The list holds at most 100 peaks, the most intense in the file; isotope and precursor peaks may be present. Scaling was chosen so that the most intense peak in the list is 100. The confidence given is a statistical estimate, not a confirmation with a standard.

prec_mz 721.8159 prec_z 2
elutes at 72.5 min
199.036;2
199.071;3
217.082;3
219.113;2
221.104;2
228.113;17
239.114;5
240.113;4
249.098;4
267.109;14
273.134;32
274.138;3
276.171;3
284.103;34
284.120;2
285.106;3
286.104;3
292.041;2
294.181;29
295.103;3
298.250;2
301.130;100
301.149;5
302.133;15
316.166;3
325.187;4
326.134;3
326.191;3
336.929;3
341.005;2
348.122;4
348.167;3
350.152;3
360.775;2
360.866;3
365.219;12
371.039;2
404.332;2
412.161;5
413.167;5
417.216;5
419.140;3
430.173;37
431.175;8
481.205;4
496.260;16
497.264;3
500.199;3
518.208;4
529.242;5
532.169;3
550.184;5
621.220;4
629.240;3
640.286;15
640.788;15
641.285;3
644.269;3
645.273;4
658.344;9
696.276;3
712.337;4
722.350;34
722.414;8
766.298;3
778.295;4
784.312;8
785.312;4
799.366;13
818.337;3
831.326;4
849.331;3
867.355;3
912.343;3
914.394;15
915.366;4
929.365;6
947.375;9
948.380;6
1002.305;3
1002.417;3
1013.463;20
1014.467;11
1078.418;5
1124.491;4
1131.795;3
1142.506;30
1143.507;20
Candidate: YHEVDSSEMAFK - confident, 99%
PTMs: none; Calculated monoisotopic mass: 1441.6184 Da; Precursor error: -0.8 ppm; Intensity explained: 67%; Bond coverage: 10 of 11; Organism: Chlorobaculum tepidum
Fragment annotation: 301.130 = b(2) | 430.173 = b(3) | 273.134 = a(2) | 1142.506 = y(10) | 294.181 = y(2) | 1143.507 = y(10) isotope | 1013.463 = y(9) | 496.260 = y(4) | 302.133 = internal VDS | 640.286 = y(11) 2+ | 914.394 = y(8) | 640.788 = y(11) 2+ isotope | 267.109 = internal HE | 799.366 = y(7) | 365.219 = y(3) | 1014.467 = y(9) isotope | 947.375 = b(8) | 431.175 = internal EVDS | 929.365 = b(8)-H2O | 948.380 = b(8) isotope | 529.242 = b(4) | 239.114 = internal HE-CO | 412.161 = b(3)-H2O | 1078.418 = b(9) | 1124.491 = y(10)-H2O | 249.098 = internal HE-H2O | 348.122 = internal SEM | 481.205 = internal HEVD | 712.337 = y(6) | 276.171 = y(2)-H2O | 217.082 = internal SE | 274.138 = a(2) isotope | 818.337 = b(7) | 350.152 = internal MAF | 199.071 = internal SE-H2O | 641.285 = y(11) 2+ 2nd isotope | 497.264 = y(4) isotope | 644.269 = b(5) | 419.140 = internal DSSE | 219.113 = internal AF

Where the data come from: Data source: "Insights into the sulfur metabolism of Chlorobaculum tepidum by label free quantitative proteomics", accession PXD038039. Organism: Chlorobaculum tepidum TLS. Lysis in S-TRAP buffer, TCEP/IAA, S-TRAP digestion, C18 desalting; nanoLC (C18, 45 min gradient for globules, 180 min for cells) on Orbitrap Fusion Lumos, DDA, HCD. Experimental condition: material: whole cell lysate; time: 40 hours post incubation. The proteins had been digested by trypsin. Which fragmentation method? HCD.